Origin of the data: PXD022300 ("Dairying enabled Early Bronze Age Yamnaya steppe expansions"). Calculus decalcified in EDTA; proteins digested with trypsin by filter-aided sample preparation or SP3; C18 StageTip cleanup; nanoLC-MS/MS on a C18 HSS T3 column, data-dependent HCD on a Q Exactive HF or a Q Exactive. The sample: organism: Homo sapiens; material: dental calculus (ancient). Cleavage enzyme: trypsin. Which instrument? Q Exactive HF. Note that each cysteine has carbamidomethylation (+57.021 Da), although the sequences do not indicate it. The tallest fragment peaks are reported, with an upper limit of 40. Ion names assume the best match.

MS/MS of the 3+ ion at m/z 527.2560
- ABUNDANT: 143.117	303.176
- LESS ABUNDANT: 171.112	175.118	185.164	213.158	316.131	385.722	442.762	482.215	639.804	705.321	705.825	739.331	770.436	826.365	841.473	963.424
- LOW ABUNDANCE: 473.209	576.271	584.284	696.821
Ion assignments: 175.118 = y1 +R, 303.176 = y2 +Q, 576.271 = y5 +TGD, 739.331 = y6 +Y, 826.365 = y7 +S, 963.424 = y8 +H, 482.215 = y8^2, 639.804 = y11^2 +TTI, 705.321 = y12^2 +M, 171.112 = b2 +GI, 473.209 = y8-18^2, 143.117 = a2, 705.825 = y12^2 isotope
Putative IDs:
1) GIMTTIHSYTGDQR - almost certain, 99%
Modifications: none
Molecular formula: C66H106N20O23S
Monoisotopic mass: 1578.7460 Da
Mass error: +0.1 ppm
Bonds covered: 8 of 13
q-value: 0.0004
Precursor neutral mass: 1578.746 Da